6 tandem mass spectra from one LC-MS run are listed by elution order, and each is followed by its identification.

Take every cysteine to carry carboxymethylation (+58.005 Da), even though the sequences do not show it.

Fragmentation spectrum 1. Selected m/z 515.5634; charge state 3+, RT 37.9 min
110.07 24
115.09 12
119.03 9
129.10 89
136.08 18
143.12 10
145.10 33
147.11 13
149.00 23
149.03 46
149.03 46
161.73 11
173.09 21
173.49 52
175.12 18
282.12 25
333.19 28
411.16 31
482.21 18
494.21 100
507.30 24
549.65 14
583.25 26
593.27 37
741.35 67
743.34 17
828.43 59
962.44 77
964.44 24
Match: TASGHEPGGSAVCASR (90%)
Assignments:
110.07 immonium H
145.10 a2+
173.09 b2+
175.12 y1+
282.12 internal SGH
333.19 y3+
494.21 y4+
583.25 b6+
593.27 y5+
962.44 y10+

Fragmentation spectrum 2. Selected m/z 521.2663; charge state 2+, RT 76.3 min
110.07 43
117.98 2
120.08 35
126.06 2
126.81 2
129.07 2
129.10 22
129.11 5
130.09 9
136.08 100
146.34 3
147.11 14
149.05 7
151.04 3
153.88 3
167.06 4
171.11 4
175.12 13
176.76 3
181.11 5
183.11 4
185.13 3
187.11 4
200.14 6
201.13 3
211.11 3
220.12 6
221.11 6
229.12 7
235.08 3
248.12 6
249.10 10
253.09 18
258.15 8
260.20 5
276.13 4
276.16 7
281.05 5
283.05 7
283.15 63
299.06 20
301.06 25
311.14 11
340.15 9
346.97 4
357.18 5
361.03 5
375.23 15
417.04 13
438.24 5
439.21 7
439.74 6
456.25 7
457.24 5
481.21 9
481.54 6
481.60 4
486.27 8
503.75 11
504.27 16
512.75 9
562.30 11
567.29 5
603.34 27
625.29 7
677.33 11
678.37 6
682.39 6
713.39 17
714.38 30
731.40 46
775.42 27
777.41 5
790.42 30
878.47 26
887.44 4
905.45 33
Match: YFQVEVEK (99%)
Assignments:
120.08 immonium F
129.10 y1-H2O+
130.09 y1-NH3+
136.08 immonium Y
147.11 y1+
201.13 internal VE-CO
211.11 internal VE-H2O
229.12 internal VE
258.15 y2-H2O+
276.16 y2+
283.15 a2+
311.14 b2+
375.23 y3+
439.74 y7++
456.25 internal QVEV
486.27 y4-H2O+
504.27 y4+
512.75 parent-NH3++
603.34 y5+
713.39 y6-H2O+
714.38 y6-NH3+
731.40 y6+
878.47 y7+
Looks chimeric with: HDLDLICR/2 at m/z 521.75, with y1+ 175.12, b2+ 253.09, b4+ 481.21, y4+ 562.30, y5+ 677.33, y6+ 790.42, y7+ 905.45

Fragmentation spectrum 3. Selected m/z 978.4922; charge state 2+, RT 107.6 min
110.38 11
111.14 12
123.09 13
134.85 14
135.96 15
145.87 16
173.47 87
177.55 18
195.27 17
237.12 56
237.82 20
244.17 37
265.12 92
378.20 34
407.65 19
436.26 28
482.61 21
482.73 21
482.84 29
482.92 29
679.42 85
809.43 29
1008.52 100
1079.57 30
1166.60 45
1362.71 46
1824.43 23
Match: TYITDPVSAPCAPPLQPK (90%)
Assignments:
237.12 a2+
244.17 y2+
265.12 b2+
378.20 b3+
436.26 internal PPLQ
679.42 y6+
1008.52 y9+
1166.60 y11+
1362.71 y13+

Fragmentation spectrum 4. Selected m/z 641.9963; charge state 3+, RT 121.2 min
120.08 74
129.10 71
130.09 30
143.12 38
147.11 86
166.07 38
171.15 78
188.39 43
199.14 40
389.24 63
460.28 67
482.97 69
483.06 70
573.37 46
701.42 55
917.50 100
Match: VVCVYGGTGISEQIAELK (90%)
Assignments:
129.10 y1-H2O+
130.09 y1-NH3+
147.11 y1+
171.15 a2+
199.14 b2+
389.24 y3+
460.28 y4+
573.37 y5+
701.42 y6+
917.50 y8+

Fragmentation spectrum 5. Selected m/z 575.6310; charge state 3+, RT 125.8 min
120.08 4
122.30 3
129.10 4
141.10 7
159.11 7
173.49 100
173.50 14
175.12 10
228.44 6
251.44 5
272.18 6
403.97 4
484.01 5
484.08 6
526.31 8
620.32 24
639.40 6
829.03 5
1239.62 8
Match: LWSVPDCNLLHTLR (90%)
Assignments:
175.12 y1+
272.18 a2+
526.31 y4+
620.32 y10++
639.40 y5+
1239.62 y10+

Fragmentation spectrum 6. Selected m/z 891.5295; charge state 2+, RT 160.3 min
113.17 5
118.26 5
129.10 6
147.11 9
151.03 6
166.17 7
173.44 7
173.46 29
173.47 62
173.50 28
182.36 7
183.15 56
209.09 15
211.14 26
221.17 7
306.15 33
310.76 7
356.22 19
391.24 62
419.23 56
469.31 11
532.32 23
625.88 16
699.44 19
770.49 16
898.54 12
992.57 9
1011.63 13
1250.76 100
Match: (-17.03)-QPPLLPAALQAPTQILK (99%)
Assignments:
129.10 y1-H2O+
147.11 y1+
183.15 internal PL-CO
209.09 b2+
211.14 internal PL
306.15 b3+
391.24 a4+
419.23 b4+
532.32 b5+
625.88 y12++
699.44 y6+
770.49 y7+
898.54 y8+
1011.63 y9+
1250.76 y12+

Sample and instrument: Taxon: Homo sapiens. Experimental condition: material: immortalized podocytes, streptavidin pulldown; treatment: BioID bait Rac1; genotype: wild type. The sample was digested using trypsin. Measured on Orbitrap Fusion.